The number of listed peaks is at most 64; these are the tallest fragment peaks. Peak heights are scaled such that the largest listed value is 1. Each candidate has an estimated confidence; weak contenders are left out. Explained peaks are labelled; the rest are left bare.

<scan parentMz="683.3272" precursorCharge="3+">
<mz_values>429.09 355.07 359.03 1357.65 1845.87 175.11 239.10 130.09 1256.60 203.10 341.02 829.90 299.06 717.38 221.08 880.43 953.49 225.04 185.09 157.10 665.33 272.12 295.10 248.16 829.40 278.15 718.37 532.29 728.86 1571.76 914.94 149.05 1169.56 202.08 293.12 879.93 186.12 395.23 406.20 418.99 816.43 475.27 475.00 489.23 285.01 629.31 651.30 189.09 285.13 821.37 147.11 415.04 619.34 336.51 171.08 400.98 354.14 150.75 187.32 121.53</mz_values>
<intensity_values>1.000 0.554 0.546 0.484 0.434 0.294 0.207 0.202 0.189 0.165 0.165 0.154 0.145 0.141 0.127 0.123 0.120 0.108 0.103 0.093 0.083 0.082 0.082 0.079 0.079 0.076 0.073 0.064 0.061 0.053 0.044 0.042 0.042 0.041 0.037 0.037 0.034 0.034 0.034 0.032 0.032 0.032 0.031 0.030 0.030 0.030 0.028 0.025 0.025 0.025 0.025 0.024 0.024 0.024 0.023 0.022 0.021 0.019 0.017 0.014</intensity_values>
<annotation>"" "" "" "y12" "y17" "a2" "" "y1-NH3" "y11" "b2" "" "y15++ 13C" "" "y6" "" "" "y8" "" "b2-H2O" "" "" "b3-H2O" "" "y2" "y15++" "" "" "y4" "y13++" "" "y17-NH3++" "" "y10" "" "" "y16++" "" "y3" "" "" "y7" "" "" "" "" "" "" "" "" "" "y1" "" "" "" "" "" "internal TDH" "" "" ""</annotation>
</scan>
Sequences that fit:
1) TTSTSNVTSTDHVGQHFTK: very strong, 99%
PTMs: none
Calculated monoisotopic mass: 2046.9607 Da
Mass error: -0.4 ppm
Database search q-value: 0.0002
Neutral mass: 2046.960 Da
Residues whose order the peaks leave open: S5-N6, T10-D11, G14-Q15

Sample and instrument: Species listed for the study: Spodoptera frugiperda and Trichoplusia ni. The sample: strain: High Five; material: cells; extract: tryptic peptides, high pH reversed-phase prefractionated; method: MaxQuant Andromeda peak list, HCD FTMS. Digestion enzyme: trypsin. These are deconvoluted peaks, so an ion of higher charge, the precursor included, can appear at its 1+ m/z.